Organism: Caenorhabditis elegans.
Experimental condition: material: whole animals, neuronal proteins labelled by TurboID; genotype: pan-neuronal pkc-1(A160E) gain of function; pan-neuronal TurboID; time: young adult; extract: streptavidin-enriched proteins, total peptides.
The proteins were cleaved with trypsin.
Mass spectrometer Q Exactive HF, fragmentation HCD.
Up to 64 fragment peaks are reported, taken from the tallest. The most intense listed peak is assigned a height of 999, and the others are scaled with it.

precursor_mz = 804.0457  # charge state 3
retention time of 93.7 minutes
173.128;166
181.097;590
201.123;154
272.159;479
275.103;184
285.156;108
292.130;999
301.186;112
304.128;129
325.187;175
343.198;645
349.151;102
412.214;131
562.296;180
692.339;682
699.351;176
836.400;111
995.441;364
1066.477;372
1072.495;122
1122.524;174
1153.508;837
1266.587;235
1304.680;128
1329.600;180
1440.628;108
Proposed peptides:
1. YQVNAYTIQEQNC[+57.0215]VHFNGPK (prob. 90%)
Mods: carbamidomethylation on C13 | Formula: C106H156N30O33S | Calculated mass: 2409.1172 Da | Precursor error: -0.8 ppm | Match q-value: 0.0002 | Protein: Cystatin domain-containing protein (C39B5.5, C2BR91) | Location: 141-160 | Protein's organism: Caenorhabditis elegans
Ion assignments: 292.130 b2, 275.103 b2-NH3, 562.296 y5, 1329.600 y11, 699.351 y6, 1072.495 y9, 301.186 y3, 836.400 y14²⁺, 285.156 int. VNA, 1440.628 y12-NH3, 349.151 int. NAY
Probable second peptide in the scan: SIAAISASTDPDSFAR [z=2] - 201.123 b2, 272.159 b3, 343.198 b4, 995.441 y9, 1066.477 y10, 1153.508 y11, 1266.587 y12